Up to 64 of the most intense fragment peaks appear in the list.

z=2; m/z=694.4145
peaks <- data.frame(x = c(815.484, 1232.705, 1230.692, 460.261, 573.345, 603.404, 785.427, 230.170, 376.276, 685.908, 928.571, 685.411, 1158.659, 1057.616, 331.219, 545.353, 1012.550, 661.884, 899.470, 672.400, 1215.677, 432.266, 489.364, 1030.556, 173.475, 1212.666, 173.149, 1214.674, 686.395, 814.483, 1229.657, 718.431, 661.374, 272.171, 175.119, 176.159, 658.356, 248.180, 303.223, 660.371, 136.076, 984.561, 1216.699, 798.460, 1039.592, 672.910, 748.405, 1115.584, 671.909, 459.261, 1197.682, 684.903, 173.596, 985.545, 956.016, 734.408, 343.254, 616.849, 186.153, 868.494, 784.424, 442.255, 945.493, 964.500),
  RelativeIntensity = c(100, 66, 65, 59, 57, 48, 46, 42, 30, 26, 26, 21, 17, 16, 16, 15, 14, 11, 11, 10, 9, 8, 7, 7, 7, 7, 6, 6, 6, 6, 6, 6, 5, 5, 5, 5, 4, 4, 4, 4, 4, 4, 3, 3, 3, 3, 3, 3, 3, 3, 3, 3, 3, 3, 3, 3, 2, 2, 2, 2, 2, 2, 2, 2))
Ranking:
- [TMT6plex]-TELPDNLK[TMT6plex] (confident, 99%)
Theoretical neutral mass: 1386.8124 Da | Mass error: +1.5 ppm | Intensity explained: 64% | Bond coverage: 7 of 7 | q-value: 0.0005 | Order not fixed by the main ion series: none
Labelled peaks:
| m/z | ion |
|---|---|
| 376.276 | y1 |
| 489.364 | y2 |
| 603.404 | y3 |
| 718.431 | y4 |
| 815.484 | y5 |
| 928.571 | y6 |
| 1057.616 | y7 |
| 331.219 | b1 |
| 460.261 | b2 |
| 573.345 | b3 |
| 785.427 | b5 |
| 899.470 | b6 |
| 1012.550 | b7 |
| 798.460 | y5-NH3 |
| 1039.592 | y7-H2O |
| 442.255 | b2-H2O |
| 303.223 | a1 |
| 432.266 | a2 |
| 545.353 | a3 |
| 984.561 | a7 |
| 685.411 | precursor-H2O^2 |
| 685.908 | precursor-NH3^2 |
| 230.170 | cleaved tag |

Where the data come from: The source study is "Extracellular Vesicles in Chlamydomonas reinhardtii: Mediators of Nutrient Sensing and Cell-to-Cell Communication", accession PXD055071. The sample comes from Chlamydomonas reinhardtii. The study examines extracellular vesicles released by the green microalga Chlamydomonas reinhardtii at different growth stages and under nitrogen depletion. EV proteomes were compared across logarithmic growth, nitrogen depletion and plateau (stationary) stage cultures, each in triplicate. Cells grown in TAP or nitrogen-free TAP under continuous light at 25 °C; extracellular vesicles isolated from culture medium and proteins analysed by LC-MS/MS on an Orbitrap Fusion. Experimental condition: material: extracellular vesicles from culture medium. For digestion, trypsin was used. Mass spectrometer: Orbitrap Fusion. Fragmentation method: HCD.